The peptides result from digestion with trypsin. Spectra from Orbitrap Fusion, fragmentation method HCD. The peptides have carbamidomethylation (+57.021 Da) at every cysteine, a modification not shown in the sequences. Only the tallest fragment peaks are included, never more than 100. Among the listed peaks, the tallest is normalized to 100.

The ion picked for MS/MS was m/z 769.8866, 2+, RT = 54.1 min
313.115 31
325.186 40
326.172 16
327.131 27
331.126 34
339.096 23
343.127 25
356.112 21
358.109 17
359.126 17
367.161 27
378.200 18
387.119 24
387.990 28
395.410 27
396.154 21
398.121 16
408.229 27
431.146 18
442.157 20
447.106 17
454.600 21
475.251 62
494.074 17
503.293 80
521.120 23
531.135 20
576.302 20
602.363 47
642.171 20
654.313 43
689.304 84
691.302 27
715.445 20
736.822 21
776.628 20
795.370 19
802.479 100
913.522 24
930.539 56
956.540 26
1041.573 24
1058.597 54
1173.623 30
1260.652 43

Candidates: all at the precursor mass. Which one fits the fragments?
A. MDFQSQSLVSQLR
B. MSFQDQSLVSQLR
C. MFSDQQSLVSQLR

The answer is C, MFSDQQSLVSQLR. Series b and y, matched ions: 5 for A, 6 for B and 8 for C.

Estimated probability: 99%
Ions assigned:
int SDQ-H2O 313.115
int SDQ 331.126
y4 503.293
y5 602.363
y6 715.445
y7 802.479
y8 930.539
y9-NH3 1041.573
y9 1058.597
y10 1173.623
y11 1260.652